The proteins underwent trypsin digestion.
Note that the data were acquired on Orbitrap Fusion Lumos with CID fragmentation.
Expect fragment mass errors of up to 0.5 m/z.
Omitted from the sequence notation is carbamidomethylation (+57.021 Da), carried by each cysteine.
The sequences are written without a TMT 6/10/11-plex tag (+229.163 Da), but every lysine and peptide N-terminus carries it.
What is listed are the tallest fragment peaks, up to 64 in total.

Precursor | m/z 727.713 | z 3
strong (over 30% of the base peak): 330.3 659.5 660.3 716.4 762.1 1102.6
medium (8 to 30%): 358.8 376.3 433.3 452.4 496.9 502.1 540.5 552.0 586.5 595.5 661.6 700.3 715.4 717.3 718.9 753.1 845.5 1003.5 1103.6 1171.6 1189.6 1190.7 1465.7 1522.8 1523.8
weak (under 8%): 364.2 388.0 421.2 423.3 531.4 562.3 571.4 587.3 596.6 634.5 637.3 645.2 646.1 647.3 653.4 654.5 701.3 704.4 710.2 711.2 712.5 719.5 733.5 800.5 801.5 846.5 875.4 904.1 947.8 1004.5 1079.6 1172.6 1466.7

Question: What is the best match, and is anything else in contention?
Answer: LDIETSDVSFEGPEGK
Estimated probability: 99%

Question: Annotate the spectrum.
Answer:
| m/z | ion |
|---|---|
| 330.3 | y4++ |
| 358.8 | y5++ |
| 376.3 | y1 |
| 423.3 | y6++ |
| 433.3 | y2 |
| 496.9 | y7++ |
| 531.4 | y8-H2O++ |
| 540.5 | y8++ |
| 552.0 | b8++ |
| 562.3 | y3 |
| 571.4 | b3 |
| 586.5 | b9-H2O++ |
| 595.5 | b9++ |
| 659.5 | y4 |
| 660.3 | y4 isotope |
| 700.3 | b4 |
| 701.3 | b4 isotope |
| 716.4 | y5 |
| 717.3 | y5 isotope |
| 733.5 | b11++ |
| 753.1 | b12-H2O++ |
| 762.1 | b12++ |
| 801.5 | b5 |
| 845.5 | y6 |
| 846.5 | y6 isotope |
| 1003.5 | b7 |
| 1004.5 | b7 isotope |
| 1079.6 | y8 |
| 1102.6 | b8 |
| 1103.6 | b8 isotope |
| 1171.6 | b9-H2O |
| 1172.6 | b9-H2O isotope |
| 1189.6 | b9 |
| 1190.7 | b9 isotope |
| 1465.7 | b11 |
| 1466.7 | b11 isotope |
| 1522.8 | b12 |
| 1523.8 | b12 isotope |

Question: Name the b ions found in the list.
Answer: b3, b4, b5, b7, b8, b9, b11 and b12.

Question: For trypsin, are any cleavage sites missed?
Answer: No missed sites.